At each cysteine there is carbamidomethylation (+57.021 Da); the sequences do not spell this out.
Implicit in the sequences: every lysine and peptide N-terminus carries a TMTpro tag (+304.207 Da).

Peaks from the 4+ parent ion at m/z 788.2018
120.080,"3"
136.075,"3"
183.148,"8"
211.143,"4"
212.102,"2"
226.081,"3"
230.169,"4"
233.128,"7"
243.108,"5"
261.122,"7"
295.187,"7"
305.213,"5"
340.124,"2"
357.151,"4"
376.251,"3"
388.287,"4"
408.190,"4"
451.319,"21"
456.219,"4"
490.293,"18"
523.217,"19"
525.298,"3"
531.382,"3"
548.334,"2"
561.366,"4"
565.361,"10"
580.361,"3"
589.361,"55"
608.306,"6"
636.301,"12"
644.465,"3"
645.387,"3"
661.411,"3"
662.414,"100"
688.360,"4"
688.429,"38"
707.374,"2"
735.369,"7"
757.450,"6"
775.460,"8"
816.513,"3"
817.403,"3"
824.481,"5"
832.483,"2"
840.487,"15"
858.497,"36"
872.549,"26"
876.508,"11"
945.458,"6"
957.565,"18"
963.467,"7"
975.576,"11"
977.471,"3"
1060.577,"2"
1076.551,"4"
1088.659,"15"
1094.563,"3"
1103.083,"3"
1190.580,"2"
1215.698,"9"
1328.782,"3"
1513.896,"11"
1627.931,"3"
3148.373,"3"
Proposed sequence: ANVVSTVLPYFDLVNQNVPIPNK, probability 99%
PTMs: only the fixed ones
Theoretical neutral mass: 3148.7782 Da
Precursor error: -0.0 ppm
Intensity explained: 78%
Backbone bonds with an ion: 12 of 22
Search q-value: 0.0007
From protein: DBH-like monooxygenase protein 1 (Moxd1, Q9CXI3)
Position in protein: 177-199
Taxon: Mus musculus
Marked peaks:
120.080  imm(F)
136.075  imm(Y)
183.148  internal-LP-CO
211.143  internal-LP
212.102  internal-PN
233.128  internal-PY-CO
243.108  internal-NQ
261.122  internal-PY
305.213  tag ion
357.151  internal-NQN
376.251  b1
408.190  internal-PYF
451.319  y1
456.219  internal-VNQN
490.293  b2
523.217  internal-PYFD
548.334  y2-NH3
561.366  a3
565.361  y2
589.361  b3
636.301  internal-PYFDL
645.387  y3-NH3
662.414  y3
688.429  b4
735.369  internal-PYFDLV
757.450  b5-H2O
775.460  b5
858.497  b6-H2O
872.549  y5
876.508  b6
957.565  b7-H2O
975.576  b7
1088.659  b8

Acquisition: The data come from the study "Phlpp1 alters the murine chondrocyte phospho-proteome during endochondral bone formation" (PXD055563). This sample is of Mus musculus origin. Sample conditions: material: chondrocytes; extract: total protein (unenriched); fraction: 11. Cleaved with trypsin. The mass spectrometer used for acquisition was Orbitrap Fusion Lumos.